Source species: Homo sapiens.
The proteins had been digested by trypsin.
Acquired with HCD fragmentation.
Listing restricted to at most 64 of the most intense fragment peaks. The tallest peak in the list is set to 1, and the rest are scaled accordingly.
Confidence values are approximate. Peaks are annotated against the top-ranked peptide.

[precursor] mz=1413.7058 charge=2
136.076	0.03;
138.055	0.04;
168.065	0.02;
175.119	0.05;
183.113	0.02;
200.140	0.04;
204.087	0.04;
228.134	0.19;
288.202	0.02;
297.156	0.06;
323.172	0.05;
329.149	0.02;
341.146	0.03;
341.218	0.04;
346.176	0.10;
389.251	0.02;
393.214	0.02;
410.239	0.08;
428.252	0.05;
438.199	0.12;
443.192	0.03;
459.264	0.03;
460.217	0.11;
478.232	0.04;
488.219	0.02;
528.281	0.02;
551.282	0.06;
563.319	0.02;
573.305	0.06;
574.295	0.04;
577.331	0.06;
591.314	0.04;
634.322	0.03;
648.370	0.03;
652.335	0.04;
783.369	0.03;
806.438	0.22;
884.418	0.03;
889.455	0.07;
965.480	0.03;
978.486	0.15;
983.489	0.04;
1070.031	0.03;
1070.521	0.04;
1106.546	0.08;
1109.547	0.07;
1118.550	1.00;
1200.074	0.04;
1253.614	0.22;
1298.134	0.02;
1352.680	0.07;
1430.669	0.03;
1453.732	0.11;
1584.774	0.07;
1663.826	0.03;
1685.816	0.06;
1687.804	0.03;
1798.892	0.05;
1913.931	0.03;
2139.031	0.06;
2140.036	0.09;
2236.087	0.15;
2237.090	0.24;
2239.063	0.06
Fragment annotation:
  175.119 y1
  288.202 y2
  389.251 y3
  577.331 y5
  648.370 y6
  806.438 y8
  978.486 y10
  1106.546 y11
  1253.614 y12
  1352.680 y13
  1453.732 y14
  1584.774 y15
  1685.816 y16
  1798.892 y17
  1913.931 y18
  2139.031 y20
  1070.031 y20^2
  2236.087 y21
  1118.550 y21^2
  1200.074 y22^2
  228.134 b2
  341.218 b3
  428.252 b4
  591.314 b5
  1109.547 y21-H2O^2
  410.239 b4-H2O
  573.305 b5-H2O
  200.140 a2
  563.319 a5
  323.172 internal PPQ
  341.146 internal PQN[+0.9840]
  438.199 internal PPQN[+0.9840]
  478.232 internal NISY
  551.282 internal PPQN[+0.9840]L
  652.335 internal PPQN[+0.9840]LT
  136.076 Imm-Y
  2140.036 y20+i
  2237.090 y21+i
Possible sequences:
1. LNISYPPQN[+0.9840]LTMTVFQGDGTASTTLR 95%
PTMs: deamidation on N9
Formula: C123H196N32O42S
Monoisotopic mass: 2825.3906 Da
Error: +2.3 ppm
Matched intensity: 79%
Protein: Sialic acid-binding Ig-like lectin 12 (SIGLEC12, Q96PQ1)
Position in protein: 359-384
Protein's organism: Homo sapiens
Residues the ladder does not order: L1-N2, P7-Q8, G17-D18, G19-T20, S22-T23